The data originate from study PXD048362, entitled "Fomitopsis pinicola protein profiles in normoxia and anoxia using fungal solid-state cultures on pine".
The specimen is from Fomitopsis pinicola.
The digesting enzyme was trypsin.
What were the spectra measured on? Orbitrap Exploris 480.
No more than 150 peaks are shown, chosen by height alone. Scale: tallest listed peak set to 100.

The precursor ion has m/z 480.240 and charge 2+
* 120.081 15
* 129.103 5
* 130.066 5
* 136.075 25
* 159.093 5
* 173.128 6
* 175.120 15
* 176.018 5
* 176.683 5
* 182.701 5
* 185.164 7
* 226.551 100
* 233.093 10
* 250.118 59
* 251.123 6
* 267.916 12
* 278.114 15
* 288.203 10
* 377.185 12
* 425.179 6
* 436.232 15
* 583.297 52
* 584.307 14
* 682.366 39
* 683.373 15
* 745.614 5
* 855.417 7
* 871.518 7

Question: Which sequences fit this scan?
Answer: NYVFGFGR
Estimated confidence: 98%

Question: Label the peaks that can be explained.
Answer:
- 120.081: Imm-F
- 136.075: Imm-Y
- 175.120: y1
- 250.118: a2
- 251.123: a2 13C
- 278.114: b2
- 377.185: b3
- 436.232: y4
- 583.297: y5
- 682.366: y6
- 683.373: y6 13C

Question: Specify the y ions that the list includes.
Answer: y1, y4, y5 and y6.